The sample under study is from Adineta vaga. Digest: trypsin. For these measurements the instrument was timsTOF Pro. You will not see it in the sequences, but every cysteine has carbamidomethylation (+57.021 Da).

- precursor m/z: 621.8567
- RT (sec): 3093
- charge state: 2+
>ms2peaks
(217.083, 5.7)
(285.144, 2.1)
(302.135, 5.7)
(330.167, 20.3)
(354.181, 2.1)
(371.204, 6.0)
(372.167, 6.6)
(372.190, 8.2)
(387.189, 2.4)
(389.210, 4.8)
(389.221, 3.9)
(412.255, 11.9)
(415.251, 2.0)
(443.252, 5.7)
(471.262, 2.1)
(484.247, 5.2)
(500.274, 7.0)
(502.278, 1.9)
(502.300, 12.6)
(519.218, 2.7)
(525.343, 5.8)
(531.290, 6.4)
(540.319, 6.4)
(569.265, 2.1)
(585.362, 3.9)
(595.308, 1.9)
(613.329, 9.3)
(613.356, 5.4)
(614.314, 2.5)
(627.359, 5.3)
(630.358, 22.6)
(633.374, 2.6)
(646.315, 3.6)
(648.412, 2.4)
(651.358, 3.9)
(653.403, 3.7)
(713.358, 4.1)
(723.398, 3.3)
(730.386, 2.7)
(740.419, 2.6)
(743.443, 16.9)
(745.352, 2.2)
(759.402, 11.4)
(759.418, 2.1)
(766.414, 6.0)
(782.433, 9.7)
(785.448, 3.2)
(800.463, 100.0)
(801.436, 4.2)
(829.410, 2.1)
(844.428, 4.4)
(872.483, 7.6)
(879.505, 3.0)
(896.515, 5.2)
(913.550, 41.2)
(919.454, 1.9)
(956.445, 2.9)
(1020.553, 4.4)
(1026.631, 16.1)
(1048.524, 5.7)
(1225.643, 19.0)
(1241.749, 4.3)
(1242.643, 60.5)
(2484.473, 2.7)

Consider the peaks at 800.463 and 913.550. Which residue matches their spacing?
The gap comes to 113.087. The residue that fits is leucine or isoleucine (L/I), residue mass 113.084.

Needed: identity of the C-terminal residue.
It is lysine (K).

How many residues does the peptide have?
11 residues in total.

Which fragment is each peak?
[(502.30, "y4"), (630.36, "y5"), (743.44, "y6"), (800.46, "y7"), (913.55, "y8"), (1026.63, "y9"), (217.08, "b2"), (330.17, "b3"), (443.25, "b4"), (500.27, "b5"), (613.36, "b6"), (371.20, "y3-H2O"), (372.19, "y3-NH3"), (613.33, "y5-NH3"), (896.52, "y8-NH3"), (723.40, "b7-H2O"), (585.36, "a6"), (412.26, "int(LGLQ)")]

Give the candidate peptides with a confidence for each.
* SELLGLQIQNK [confident]

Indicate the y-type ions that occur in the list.
y4, y5, y6, y7, y8 and y9.

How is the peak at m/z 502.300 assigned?
The identity of the m/z 502.300 peak is y4: the last 4 residues (IQNK), charge 1+.

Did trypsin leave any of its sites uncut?
There are none.

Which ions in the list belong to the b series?
b2, b3, b4, b5 and b6.